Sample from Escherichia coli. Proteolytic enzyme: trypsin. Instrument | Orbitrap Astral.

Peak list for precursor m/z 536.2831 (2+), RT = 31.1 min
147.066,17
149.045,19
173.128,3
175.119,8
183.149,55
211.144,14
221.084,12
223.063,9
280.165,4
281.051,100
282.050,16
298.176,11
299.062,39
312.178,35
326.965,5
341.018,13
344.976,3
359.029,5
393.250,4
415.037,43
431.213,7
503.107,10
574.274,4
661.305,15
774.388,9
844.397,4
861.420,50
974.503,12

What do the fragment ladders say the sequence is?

The precursor at m/z 536.2831, charge 2+, has a neutral mass of 1070.552 Da.

y series read C-terminus first; origin at water plus a proton (19.018):
y1 175.119: +156.101 = R
y2 312.178: +137.059 = H
y4 574.274: +262.096 = a gap that fits D + F, or M + M (order open)
y5 661.305: +87.031 = S
y6 774.388: +113.083 = L/I
y7 861.420: +87.032 = S
y8 974.503: +113.083 = L/I
Remainder from the last y ion to MH+: 97.06 = P

Beginning at a proton (1.007), read the b ions from the N-terminus:
b2 211.144: +210.137 = a gap that fits L/I + P (order open)
b3 298.176: +87.032 = S

Reading, N- to C-terminus: PLSLS(262.096 Da)HR (unresolved stretches are given as masses). L stands for leucine or isoleucine, which have the same mass.

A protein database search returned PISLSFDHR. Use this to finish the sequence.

Gap 262.096 -> FD (262.095)
Whole peptide: calculated 1070.551 Da, measured 1070.552.

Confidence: secure
Peak annotations: 183.149 (a2); 861.420 (y7); 312.178 (y2); 661.305 (y5); 211.144 (b2); 974.503 (y8); 298.176 (b3); 774.388 (y6); 175.119 (y1); 431.213 (y7 2+); 574.274 (y4); 844.397 (y7-NH3); 280.165 (b3-H2O); 393.250 (b4-H2O)